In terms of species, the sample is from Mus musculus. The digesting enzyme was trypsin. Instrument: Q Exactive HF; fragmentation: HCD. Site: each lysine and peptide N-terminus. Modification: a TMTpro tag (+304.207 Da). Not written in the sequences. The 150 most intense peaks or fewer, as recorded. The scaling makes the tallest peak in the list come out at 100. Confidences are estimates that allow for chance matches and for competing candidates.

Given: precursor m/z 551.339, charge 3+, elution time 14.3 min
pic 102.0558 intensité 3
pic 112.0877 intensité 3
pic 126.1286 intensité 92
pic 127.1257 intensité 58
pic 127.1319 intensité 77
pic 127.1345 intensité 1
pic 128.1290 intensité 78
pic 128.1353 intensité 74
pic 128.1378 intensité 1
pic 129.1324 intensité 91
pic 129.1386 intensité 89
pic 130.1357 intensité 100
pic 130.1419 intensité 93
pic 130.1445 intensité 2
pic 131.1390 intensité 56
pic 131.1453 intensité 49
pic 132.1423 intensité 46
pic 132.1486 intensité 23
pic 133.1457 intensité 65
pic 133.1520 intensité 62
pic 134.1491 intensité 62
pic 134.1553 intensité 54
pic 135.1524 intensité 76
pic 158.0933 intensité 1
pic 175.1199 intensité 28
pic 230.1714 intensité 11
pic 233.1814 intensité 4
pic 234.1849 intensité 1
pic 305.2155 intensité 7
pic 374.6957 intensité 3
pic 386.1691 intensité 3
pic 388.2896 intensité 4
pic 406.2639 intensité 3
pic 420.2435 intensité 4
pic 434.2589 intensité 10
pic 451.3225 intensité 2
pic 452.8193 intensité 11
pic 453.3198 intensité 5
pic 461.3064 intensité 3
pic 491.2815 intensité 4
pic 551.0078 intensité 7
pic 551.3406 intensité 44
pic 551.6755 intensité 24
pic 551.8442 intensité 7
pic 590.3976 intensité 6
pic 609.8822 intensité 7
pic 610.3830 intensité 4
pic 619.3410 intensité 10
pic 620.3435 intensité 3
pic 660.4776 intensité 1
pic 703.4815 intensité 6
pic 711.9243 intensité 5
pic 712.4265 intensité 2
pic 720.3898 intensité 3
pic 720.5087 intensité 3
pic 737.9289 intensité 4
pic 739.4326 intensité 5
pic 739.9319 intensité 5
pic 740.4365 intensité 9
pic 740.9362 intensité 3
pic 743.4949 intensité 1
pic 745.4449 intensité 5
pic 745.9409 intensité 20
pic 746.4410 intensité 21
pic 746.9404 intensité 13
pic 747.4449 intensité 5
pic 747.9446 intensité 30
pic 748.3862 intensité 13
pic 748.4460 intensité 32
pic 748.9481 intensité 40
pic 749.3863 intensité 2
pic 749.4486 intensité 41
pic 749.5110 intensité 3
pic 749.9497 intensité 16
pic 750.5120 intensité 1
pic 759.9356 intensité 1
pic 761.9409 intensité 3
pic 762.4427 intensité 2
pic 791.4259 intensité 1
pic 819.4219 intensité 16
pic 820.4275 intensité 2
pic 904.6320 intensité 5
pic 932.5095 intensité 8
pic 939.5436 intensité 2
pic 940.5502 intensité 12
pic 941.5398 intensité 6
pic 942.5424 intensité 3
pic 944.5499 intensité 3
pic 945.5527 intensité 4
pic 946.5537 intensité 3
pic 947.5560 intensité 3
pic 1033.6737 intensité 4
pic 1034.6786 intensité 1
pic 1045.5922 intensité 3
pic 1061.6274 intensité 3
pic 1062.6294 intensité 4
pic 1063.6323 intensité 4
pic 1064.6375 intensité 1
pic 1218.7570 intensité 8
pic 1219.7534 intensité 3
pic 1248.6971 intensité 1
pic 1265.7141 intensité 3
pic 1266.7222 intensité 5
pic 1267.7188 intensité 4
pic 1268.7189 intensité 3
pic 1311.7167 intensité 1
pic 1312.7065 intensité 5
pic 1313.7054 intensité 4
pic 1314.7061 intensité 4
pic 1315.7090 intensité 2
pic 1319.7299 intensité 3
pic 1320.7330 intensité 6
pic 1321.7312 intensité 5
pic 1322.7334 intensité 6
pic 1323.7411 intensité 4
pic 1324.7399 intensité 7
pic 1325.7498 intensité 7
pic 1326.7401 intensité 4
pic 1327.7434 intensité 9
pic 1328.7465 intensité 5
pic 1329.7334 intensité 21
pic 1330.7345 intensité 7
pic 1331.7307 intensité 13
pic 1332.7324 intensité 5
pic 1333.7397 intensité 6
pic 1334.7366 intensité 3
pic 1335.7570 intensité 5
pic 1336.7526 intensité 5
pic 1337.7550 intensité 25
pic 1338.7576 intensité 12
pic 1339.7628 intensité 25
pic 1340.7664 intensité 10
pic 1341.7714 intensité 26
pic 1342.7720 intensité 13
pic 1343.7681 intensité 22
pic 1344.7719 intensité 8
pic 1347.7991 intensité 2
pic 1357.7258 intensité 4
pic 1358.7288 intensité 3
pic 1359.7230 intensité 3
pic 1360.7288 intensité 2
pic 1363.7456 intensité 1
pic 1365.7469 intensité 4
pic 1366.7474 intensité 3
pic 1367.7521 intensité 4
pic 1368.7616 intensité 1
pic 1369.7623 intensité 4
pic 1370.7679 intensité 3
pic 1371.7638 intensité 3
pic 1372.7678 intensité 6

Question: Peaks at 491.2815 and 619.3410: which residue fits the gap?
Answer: A gap of 128.0595 fits glutamine (Q), residue mass 128.0586.

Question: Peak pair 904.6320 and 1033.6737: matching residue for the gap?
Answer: Observed 129.0417, residue mass 129.0426, matched to glutamate (E).

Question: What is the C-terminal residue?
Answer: Arginine, written R.

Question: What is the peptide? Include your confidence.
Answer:
- EGQEAILKR, probability 99%

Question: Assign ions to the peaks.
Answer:
102.0558  E immonium
112.0877  R-NH3 immonium
126.1286  tag reporter
127.1257  tag reporter
127.1319  tag reporter
127.1345  tag reporter
128.1290  tag reporter
128.1353  tag reporter
128.1378  tag reporter
129.1324  tag reporter
129.1386  tag reporter
130.1357  tag reporter
130.1419  tag reporter
130.1445  tag reporter
131.1390  tag reporter
131.1453  tag reporter
132.1423  tag reporter
132.1486  tag reporter
133.1457  tag reporter
133.1520  tag reporter
134.1491  tag reporter
134.1553  tag reporter
135.1524  tag reporter
158.0933  y1-NH3
175.1199  y1
305.2155  tag ion
386.1691  int. GQEA
406.2639  a1
434.2589  b1
452.8193  y5 2+
453.3198  y5 2+ iso1
491.2815  b2
551.3406  p 3+
551.6755  p 3+ iso1
590.3976  y2-NH3
609.8822  y8 2+
610.3830  y8 2+ iso1
619.3410  b3
620.3435  b3 iso1
703.4815  y3-NH3
720.3898  a4
720.5087  y3
748.3862  b4
749.3863  b4 iso1
791.4259  a5
819.4219  b5
820.4275  b5 iso1
904.6320  y5
932.5095  b6
1033.6737  y6
1034.6786  y6 iso1
1045.5922  b7
1218.7570  y8
1219.7534  y8 iso1

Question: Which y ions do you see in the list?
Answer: y1, y3, y5, y6 and y8.

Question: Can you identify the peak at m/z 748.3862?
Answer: The identity of the m/z 748.3862 peak is b4: the first 4 residues (EGQE), charge 1+.

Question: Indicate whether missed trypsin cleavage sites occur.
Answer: Missed cleavages: 1; C-terminal to K8.

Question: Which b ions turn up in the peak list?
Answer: b1, b2, b3, b4, b5, b6 and b7.